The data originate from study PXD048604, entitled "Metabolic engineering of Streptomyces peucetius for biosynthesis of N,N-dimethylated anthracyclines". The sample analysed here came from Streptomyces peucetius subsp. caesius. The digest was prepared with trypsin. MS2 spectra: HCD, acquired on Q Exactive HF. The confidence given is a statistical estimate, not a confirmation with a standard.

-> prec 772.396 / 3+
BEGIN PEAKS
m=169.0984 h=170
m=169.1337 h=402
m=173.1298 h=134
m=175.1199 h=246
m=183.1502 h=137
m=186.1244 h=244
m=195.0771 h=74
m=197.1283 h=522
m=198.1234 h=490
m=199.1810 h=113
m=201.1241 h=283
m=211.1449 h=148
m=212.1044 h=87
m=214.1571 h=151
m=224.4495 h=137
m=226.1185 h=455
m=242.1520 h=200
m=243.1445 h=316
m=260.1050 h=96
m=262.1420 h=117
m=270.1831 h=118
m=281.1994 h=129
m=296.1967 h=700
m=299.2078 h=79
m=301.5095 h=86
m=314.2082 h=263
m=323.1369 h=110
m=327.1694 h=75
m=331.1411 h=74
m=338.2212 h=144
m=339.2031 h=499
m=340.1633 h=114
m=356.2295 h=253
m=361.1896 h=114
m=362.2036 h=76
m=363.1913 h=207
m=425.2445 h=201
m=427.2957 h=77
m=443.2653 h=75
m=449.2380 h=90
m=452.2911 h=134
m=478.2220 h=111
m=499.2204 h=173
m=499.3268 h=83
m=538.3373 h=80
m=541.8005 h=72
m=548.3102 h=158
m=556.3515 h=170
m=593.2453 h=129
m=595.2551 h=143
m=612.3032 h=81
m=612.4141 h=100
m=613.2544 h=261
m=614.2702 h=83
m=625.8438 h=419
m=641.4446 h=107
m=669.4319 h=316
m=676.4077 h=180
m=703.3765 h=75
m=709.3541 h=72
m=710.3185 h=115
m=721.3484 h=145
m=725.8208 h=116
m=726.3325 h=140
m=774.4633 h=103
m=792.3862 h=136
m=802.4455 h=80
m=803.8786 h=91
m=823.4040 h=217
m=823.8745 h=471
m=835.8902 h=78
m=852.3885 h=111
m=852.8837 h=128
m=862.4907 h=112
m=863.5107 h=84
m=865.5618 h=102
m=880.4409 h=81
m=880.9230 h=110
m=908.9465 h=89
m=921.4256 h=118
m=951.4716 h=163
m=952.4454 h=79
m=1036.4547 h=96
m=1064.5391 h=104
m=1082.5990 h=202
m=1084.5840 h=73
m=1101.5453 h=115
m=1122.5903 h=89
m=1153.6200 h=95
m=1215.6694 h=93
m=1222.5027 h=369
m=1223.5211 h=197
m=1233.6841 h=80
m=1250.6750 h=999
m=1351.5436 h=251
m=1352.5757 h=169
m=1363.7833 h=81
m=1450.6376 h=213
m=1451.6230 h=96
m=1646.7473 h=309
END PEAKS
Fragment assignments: 226.1185 [b(2)-NH3] | 243.1445 [b(2)] | 262.1420 [y(2)] | 314.2082 [int. LSL] | 338.2212 [b(3)-H2O] | 339.2031 [b(3)-NH3] | 356.2295 [b(3)] | 363.1913 [y(3)] | 425.2445 [b(4)-H2O] | 427.2957 [int. LSLI] | 443.2653 [b(4)] | 478.2220 [y(4)] | 538.3373 [b(5)-H2O] | 556.3515 [b(5)] | 593.2453 [y(5)] | 641.4446 [a(6)] | 669.4319 [b(6)] | 721.3484 [y(6)] | 725.8208 [y(13)²⁺] | 792.3862 [y(7)] | 823.8745 [y(15)²⁺] | 865.5618 [b(8)] | 880.4409 [y(16)²⁺] | 921.4256 [y(8)] | 1036.4547 [y(9)] | 1222.5027 [y(11)] | 1351.5436 [y(12)] | 1450.6376 [y(13)] | 1646.7473 [y(15)]
Potential peptides:
  [Carbamidomethyl]-GKLSLIPVVEGEDEAKDDTDK (prob. 30%)
  GK[Carbamidomethyl]LSLIPVVEGEDEAKDDTDK (prob. 30%)
  something unlisted (prob. 40%)
Localization is not certain.